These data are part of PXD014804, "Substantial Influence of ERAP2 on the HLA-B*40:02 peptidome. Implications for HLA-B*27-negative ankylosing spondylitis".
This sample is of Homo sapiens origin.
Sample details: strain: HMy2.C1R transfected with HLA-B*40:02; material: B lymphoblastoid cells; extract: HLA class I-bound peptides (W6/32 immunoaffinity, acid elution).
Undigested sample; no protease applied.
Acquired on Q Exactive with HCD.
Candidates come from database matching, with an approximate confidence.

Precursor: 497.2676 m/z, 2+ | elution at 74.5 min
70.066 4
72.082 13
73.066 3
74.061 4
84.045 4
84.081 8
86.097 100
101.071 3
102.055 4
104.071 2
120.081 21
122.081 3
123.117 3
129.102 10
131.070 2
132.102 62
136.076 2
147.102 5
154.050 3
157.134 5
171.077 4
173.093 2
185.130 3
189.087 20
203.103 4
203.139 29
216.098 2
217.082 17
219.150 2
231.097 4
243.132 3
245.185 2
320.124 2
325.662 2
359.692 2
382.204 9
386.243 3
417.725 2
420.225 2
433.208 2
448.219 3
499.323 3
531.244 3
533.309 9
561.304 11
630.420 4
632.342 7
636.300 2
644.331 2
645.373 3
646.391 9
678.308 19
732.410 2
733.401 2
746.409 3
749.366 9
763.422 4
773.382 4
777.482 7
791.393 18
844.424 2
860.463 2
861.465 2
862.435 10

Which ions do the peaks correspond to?
132.102 is y1+ | 203.139 is y2+ | 231.097 is b2+ | 531.244 is b5+ | 678.308 is b6+ | 791.393 is b7+ | 862.435 is b8+ | 185.130 is y2-H2O+ | 746.409 is y7-NH3+ | 773.382 is b7-H2O+ | 844.424 is b8-H2O+ | 74.061 is a1+ | 203.103 is a2+ | 320.124 is GDF internal | 433.208 is GDFL internal | 448.219 is KGDF internal | 84.045 is E-H2O immonium | 84.081 is K-NH3 immonium | 86.097 is L/I immonium | 102.055 is E immonium | 120.081 is F immonium

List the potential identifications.
TEKGDFLAL (near certain)

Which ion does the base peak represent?
You are looking at L/I immonium at m/z 86.097, which corresponds to the immonium ion of leucine or isoleucine.

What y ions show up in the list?
y1 and y2.